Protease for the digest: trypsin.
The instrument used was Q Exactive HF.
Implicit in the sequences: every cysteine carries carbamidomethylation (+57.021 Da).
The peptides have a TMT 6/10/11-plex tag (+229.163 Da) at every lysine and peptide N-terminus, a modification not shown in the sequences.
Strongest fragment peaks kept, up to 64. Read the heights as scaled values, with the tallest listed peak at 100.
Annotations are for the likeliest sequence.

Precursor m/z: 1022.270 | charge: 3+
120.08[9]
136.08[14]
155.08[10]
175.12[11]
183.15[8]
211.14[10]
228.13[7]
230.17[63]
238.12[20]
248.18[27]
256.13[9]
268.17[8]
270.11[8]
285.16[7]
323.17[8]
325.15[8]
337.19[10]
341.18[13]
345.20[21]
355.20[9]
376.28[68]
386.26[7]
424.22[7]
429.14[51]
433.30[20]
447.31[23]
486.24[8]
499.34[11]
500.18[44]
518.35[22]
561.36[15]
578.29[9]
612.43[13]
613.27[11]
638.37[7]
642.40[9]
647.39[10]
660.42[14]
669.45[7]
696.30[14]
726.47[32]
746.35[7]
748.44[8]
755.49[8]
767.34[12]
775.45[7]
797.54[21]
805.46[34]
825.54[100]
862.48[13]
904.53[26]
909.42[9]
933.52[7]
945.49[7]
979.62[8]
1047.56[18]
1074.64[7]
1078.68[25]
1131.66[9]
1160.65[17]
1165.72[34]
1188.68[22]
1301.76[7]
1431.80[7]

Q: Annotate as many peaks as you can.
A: 376.28 y1 +K; 447.31 y2 +A; 518.35 y3 +A; 647.39 y4 +E; 748.44 y5 +T; 805.46 y6 +G; 904.53 y7 +V; 1074.64 y9 +GI; 1131.66 y10 +G; 1188.68 y11 +G; 1301.76 y12 +L; 386.26 b2 +GV; 499.34 b3 +L; 612.43 b4 +L; 669.45 b5 +G; 726.47 b6 +G; 825.54 b7 +V; 979.62 b9 +PG; 1078.68 b10 +V; 1165.72 b11 +S; 797.54 a7; 155.08 int PG; 228.13 int LGG; 238.12 int PGT-H2O; 256.13 int PGT; 285.16 int LGGG; 341.18 int PGVS; 355.20 int PGTV; 486.24 int PGTVM; 230.17 tag ion

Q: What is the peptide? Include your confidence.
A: GVLLGGVPGVSPGTVMILGGGIVGTEAAK
Est. probability: 0.99

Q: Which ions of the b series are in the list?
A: b2, b3, b4, b5, b6, b7, b9, b10 and b11.

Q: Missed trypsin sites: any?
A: Missed sites: 0.

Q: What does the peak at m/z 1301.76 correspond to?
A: Identity of m/z 1301.76: y12 - the last 12 residues (LGGGIVGTEAAK), charge 1+.

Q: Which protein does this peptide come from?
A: Alanine dehydrogenase (Synpcc7942_1760, Q31MC9), residues 156 to 184; number of other genes with the same peptide: 1.